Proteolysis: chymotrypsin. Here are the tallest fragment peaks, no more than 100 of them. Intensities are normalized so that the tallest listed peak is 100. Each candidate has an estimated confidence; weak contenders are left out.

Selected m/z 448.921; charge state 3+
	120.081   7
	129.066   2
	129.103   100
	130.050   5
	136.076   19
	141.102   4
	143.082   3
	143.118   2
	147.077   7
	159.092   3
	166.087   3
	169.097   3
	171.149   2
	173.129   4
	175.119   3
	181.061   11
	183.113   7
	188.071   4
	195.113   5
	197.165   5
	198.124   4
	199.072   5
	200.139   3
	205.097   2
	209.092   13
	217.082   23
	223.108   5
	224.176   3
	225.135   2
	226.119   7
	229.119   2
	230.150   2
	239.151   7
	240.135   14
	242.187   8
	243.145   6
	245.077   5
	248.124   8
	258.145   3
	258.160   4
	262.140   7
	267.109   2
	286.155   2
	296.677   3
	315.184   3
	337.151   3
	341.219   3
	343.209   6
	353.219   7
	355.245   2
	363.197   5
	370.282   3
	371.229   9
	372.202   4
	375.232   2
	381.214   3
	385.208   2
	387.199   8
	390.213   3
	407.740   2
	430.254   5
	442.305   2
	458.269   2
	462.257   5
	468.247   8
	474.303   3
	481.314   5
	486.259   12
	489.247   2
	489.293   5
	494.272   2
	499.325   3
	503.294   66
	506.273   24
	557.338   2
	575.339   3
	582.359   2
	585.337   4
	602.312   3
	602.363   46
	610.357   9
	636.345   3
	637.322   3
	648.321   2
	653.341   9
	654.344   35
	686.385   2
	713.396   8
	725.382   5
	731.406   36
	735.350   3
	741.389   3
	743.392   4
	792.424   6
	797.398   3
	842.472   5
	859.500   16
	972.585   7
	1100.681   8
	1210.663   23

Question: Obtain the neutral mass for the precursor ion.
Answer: 1343.741 Da, obtained as 3 × (m/z − 1.00728).

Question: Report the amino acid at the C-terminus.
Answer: Q, that is, glutamine.

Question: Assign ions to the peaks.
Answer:
y1: 147.077
y2: 248.124
y4: 503.294
y5: 602.363
y6: 731.406
y7: 859.500
y7^2+: 430.254
y8: 972.585
y9: 1100.681
b2: 245.077
b4: 486.259
b6: 743.392
b6^2+: 372.202
y1-H2O: 129.066
y1-NH3: 130.050
y3-NH3: 387.199
y4-H2O^2+: 243.145
y5-NH3: 585.337
y6-H2O: 713.396
b4-H2O: 468.247
b6-H2O: 725.382
b6-H2O^2+: 363.197
a2: 217.082
EKL-H2O internal: 353.219
VVR internal: 355.245
KLK internal: 370.282
EKL internal: 371.229
EKLK internal: 499.325

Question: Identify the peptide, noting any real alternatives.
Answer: DEKLKEVVRTQ (high)

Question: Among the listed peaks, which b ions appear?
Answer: b2, b4 and b6.

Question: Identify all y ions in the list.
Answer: y1, y2, y4, y5, y6, y7, y8 and y9.

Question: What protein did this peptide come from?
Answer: MICOS complex subunit MIC60-2 (immt-2, Q9XXN2), residues 395 to 405.

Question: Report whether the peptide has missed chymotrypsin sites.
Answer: The missed-cleavage count is 1, with no cut after L4.